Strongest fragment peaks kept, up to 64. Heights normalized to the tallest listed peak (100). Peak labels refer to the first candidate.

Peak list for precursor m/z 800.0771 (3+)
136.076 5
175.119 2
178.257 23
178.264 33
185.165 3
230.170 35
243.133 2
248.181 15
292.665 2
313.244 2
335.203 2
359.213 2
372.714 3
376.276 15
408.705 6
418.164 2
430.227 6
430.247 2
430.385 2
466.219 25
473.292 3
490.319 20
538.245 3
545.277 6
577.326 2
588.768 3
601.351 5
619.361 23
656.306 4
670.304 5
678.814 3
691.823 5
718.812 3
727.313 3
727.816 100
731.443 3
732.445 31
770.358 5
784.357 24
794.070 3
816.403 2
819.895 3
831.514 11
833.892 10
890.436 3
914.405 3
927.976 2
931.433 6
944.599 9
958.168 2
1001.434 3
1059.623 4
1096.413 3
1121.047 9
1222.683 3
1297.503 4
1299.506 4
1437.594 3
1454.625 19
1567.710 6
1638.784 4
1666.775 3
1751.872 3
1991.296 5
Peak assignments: immonium Y = 136.076; whole tag = 230.170; internal LE = 243.133; b1+ = 359.213; y1+ = 376.276; b5++ = 408.705; b2+ = 430.247; b6++ = 466.219; y2-NH3+ = 473.292; y2+ = 490.319; b8++ = 538.245; b3+ = 545.277; b9++ = 588.768; y3-H2O+ = 601.351; y3+ = 619.361; b10++ = 670.304; b11-H2O++ = 718.812; b11++ = 727.816; y4+ = 732.445; b12++ = 784.357; prec-H2O+++ = 794.070; b5+ = 816.403; y5+ = 831.514; b13++ = 833.892; b14++ = 890.436; b6-NH3+ = 914.405; b6+ = 931.433; y6+ = 944.599; b7-NH3+ = 1001.434; y7+ = 1059.623; y8+ = 1222.683; b11-NH3+ = 1437.594; b11+ = 1454.625; b12+ = 1567.710; a13+ = 1638.784; b13+ = 1666.775
Peptide: [+229.1629]-EADRDDSGTYDLVLENK[+229.1629]
Est. probability: 0.99
Other candidates: none found
Modified residues: a TMT 6/10/11-plex tag on the N-terminus and a TMT 6/10/11-plex tag on K17 | Elemental formula: C96[13C]8H166N24[15N]2O38 | Monoisotopic mass: 2397.2065 Da | Precursor mass error: +1.2 ppm | Intensity explained: 72% | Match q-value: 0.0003 | Neutral mass: 2397.209 Da | Order not fixed by the main ion series: R4-D5, S7-G8

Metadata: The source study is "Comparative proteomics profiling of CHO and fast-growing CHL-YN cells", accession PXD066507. The sample is from Cricetulus griseus. For digestion, trypsin was used. Acquired on Orbitrap Fusion Lumos with HCD.